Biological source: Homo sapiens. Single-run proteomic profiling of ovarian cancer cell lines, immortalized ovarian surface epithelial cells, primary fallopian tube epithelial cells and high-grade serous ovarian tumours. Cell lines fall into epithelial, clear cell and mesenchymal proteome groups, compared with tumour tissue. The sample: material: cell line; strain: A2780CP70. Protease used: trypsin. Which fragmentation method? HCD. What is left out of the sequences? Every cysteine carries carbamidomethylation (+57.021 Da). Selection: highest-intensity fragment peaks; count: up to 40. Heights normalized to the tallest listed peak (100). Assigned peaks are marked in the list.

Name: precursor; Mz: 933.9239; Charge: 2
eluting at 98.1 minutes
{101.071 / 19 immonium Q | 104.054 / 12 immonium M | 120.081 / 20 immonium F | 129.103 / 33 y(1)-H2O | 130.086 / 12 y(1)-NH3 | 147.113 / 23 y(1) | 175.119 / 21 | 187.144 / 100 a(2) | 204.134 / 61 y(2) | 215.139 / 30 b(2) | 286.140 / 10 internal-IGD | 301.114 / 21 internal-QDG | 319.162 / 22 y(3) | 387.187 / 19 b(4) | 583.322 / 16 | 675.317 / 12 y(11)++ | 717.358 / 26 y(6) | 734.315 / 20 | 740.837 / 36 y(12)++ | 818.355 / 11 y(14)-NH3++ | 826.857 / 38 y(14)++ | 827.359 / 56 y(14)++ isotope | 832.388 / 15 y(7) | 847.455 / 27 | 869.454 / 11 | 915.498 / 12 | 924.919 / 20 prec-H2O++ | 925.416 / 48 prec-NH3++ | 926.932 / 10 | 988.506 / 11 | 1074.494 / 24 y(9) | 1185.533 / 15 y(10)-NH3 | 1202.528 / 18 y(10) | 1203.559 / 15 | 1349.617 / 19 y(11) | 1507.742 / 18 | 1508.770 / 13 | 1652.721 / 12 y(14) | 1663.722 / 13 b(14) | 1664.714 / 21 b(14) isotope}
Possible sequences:
1) TIGDMFQNQDRNQDGK: 99%
Mods: none; Chemical formula: C75H119N25O29S; Calculated mass: 1865.8326 Da; Precursor error: +0.3 ppm; Bonds covered: 10 of 15; Protein match: Peptidyl-prolyl cis-trans isomerase FKBP10 (FKBP10, Q96AY3); Observed mass: 1865.833 Da; Order not shown by the fragments: T1-I2, G3-D4, N8-Q9, R11-Q13